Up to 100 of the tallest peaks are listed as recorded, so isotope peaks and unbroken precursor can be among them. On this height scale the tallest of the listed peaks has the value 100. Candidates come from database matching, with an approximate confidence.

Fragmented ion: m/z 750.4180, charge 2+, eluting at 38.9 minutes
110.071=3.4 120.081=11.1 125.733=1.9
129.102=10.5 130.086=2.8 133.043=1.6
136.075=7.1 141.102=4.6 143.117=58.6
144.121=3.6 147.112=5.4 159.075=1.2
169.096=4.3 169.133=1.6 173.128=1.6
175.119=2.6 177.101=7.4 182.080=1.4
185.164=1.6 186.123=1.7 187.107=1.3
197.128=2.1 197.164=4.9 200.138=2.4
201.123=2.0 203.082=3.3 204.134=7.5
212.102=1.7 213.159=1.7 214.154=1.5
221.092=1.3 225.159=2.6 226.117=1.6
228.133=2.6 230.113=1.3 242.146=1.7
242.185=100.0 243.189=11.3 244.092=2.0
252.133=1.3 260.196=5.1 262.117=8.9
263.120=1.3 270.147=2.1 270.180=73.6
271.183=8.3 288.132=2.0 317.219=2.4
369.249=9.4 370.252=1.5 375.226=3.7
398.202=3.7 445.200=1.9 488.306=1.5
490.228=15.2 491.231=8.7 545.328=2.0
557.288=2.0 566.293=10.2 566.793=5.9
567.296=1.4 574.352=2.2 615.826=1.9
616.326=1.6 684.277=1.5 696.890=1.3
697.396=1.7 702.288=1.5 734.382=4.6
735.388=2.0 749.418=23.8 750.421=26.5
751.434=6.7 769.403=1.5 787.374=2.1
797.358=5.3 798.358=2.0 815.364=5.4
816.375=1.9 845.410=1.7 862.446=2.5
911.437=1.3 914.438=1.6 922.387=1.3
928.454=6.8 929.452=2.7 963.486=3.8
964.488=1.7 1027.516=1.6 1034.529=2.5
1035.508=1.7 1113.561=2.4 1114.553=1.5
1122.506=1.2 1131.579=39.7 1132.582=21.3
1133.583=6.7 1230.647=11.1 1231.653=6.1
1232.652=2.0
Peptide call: [Carbamidomethyl]-LVVPATQC[Carbamidomethyl]GSLIGK (0.70)
Measured neutral mass: 1498.821 Da
Labelled peaks:
147.112  y1
204.134  y2
317.219  y3
574.352  y6
734.382  y7
862.446  y8
963.486  y9
1034.529  y10
1131.579  y11
566.293  y11^2
1230.647  y12
615.826  y12^2
270.180  b2
369.249  b3
129.102  y1-H2O
130.086  y1-NH3
186.123  y2-H2O
187.107  y2-NH3
845.410  y8-NH3
1113.561  y11-H2O
557.288  y11-H2O^2
143.117  a1
242.185  a2
141.102  int PA-CO
169.096  int PA
169.133  int VP-CO
173.128  int SL-CO
197.128  int VP
201.123  int SL
212.102  int TQ-H2O
230.113  int TQ
398.202  int PATQ
133.043  imm C(cam)
144.121  a1 13C
243.189  a2 13C
271.183  b2 13C
370.252  b3 13C
566.793  y11^2 13C
567.296  y11^2 13C2
616.326  y12^2 13C
735.388  y7 13C
964.488  y9 13C
1132.582  y11 13C
1133.583  y11 13C2
1231.653  y12 13C
1232.652  y12 13C2

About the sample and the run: Conditions of this sample: material: liver. enzyme=trypsin. The fragments were produced by HCD.